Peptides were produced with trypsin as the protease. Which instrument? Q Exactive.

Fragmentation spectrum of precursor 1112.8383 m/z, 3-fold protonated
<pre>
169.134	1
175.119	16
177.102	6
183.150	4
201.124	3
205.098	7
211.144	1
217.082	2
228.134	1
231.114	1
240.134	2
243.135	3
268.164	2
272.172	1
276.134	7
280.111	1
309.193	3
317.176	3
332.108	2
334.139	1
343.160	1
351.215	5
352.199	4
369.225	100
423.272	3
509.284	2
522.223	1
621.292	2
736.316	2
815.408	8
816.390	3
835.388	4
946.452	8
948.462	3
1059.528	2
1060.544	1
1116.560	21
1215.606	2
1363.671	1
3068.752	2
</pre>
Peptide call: GFAFDTEDVNFQTDNLC[Carbamidomethyl]FVGLMSMIDPPR, probability 0.85
Mods: carbamidomethylation on C17 | Monoisotopic mass: 3335.4937 Da | Error: -0.2 ppm | Observed mass: 3335.493 Da | Residues whose order the peaks leave open: G1-F2, F4-V19, S23-D26
Ions assigned:
- 175.119: y1
- 177.102: a2
- 205.098: b2
- 217.082: int DT
- 228.134: int NL
- 272.172: y2
- 276.134: b3
- 334.139: int AFD
- 343.160: int DNL
- 351.215: y3-H2O
- 352.199: y3-NH3
- 369.225: y3
- 815.408: y7
- 946.452: y8
- 1059.528: y9
- 1116.560: y10